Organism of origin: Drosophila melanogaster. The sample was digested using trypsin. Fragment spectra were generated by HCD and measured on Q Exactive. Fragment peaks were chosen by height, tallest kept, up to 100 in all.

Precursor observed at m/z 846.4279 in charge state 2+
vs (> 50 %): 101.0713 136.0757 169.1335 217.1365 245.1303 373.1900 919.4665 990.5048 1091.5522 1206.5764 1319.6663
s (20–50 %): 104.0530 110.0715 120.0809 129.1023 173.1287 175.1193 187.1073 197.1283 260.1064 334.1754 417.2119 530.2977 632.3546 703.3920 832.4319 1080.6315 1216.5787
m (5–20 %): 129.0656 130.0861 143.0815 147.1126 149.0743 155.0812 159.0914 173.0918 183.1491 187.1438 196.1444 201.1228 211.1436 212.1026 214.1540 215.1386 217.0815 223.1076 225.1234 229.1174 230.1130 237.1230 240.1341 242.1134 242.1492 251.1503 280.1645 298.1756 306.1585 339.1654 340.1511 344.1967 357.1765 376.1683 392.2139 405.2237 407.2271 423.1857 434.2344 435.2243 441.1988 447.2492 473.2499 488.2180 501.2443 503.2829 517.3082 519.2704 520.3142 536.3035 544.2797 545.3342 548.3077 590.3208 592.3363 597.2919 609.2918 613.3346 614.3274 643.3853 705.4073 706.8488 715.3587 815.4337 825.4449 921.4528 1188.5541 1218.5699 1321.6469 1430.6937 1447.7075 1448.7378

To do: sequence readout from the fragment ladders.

A precursor at m/z 846.4279 with charge 2+ means a neutral mass of 1690.841 Da.

y ladder as read from the C-terminus, with water plus a proton (19.018) as the base:
y1 175.1193: +156.1015 = R
y2 306.1585: +131.0392 = M
y3 405.2237: +99.0652 = V
y4 519.2704: +114.0467 = N
y5 632.3546: +113.0842 = L/I
y6 703.3920: +71.0374 = A
y7 832.4319: +129.0399 = E
y8 919.4665: +87.0346 = S
y9 990.5048: +71.0383 = A
y10 1091.5522: +101.0474 = T
y11 1206.5764: +115.0242 = D
y12 1319.6663: +113.0899 = L/I
y13 1447.7075: +128.0412 = Q
How far from the last y ion to MH+? 244.14 = a gap, perhaps F + P, or L/I + M

Start at 1.007 (a proton) and follow the b series from the N-terminus:
b2 245.1303: +244.1230 = a gap, perhaps F + P, or L/I + M
b3 373.1900: +128.0597 = Q

That gives [gap 244.1230]QLDTASEALNVMR; these steps do not settle the rest. Leu and Ile weigh the same, so both are written L.

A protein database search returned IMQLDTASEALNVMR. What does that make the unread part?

IM weighs 244.125, for the gap of 244.1230.
Peptide mass: 1690.838 Da (calculated).

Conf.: near certain
Assigned peaks: 175.1193 [y1], 306.1585 [y2], 405.2237 [y3], 519.2704 [y4], 632.3546 [y5], 703.3920 [y6], 832.4319 [y7], 919.4665 [y8], 990.5048 [y9], 1091.5522 [y10], 1206.5764 [y11], 1319.6663 [y12], 1447.7075 [y13], 245.1303 [b2], 373.1900 [b3], 1188.5541 [y11-18], 1430.6937 [y13-17], 715.3587 [y13-18^2+], 217.1365 [a2], 357.1765 [int. QLD], 488.2180 [int. MQLD], 101.0713 [imm. Q], 104.0530 [imm. M]